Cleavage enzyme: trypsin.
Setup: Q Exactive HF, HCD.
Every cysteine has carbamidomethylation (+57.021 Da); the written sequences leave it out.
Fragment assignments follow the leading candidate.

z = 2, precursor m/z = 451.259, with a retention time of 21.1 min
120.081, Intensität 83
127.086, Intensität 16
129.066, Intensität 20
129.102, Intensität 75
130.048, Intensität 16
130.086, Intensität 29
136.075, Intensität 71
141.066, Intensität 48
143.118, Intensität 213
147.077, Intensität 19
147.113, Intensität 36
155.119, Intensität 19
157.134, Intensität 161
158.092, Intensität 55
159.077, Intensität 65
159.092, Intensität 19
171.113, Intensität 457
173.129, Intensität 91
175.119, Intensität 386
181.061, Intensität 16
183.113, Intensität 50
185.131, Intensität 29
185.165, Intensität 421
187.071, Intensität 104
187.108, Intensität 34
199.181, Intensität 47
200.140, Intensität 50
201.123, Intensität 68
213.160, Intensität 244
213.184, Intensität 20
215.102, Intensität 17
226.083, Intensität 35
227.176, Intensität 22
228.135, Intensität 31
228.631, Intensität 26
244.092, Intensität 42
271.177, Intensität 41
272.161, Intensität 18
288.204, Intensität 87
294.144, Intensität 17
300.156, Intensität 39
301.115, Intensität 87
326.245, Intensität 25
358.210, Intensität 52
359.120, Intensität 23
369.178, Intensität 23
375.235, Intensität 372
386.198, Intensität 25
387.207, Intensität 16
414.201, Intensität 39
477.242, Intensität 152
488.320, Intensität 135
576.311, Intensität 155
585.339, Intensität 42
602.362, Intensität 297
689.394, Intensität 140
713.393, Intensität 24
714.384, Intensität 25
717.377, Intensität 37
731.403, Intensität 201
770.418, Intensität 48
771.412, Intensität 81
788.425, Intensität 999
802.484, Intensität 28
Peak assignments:
175.119 y(1)
288.204 y(2)
375.235 y(3)
488.320 y(4)
602.362 y(5)
731.403 y(6)
788.425 y(7)
171.113 b(2)
300.156 b(3)
414.201 b(4)
158.092 y(1)-NH3
271.177 y(2)-NH3
358.210 y(3)-NH3
585.339 y(5)-NH3
713.393 y(6)-H2O
714.384 y(6)-NH3
770.418 y(7)-H2O
143.118 a(2)
272.161 a(3)
159.077 int(GE-CO)
173.129 int(IS-CO)
183.113 int(IS-H2O)
187.071 int(GE)
200.140 int(NI-CO)
201.123 int(IS)
226.083 int(EN-H2O)
228.135 int(NI)
244.092 int(EN)
301.115 int(GEN)
Likeliest peptide: IGENISIR [confident]
Mods: none
Chemical formula: C38H68N12O13
Calculated mass: 900.5029 Da
Share of listed intensity explained: 65%
Bond coverage: 7 of 7
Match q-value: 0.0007
Residues whose order the peaks leave open: none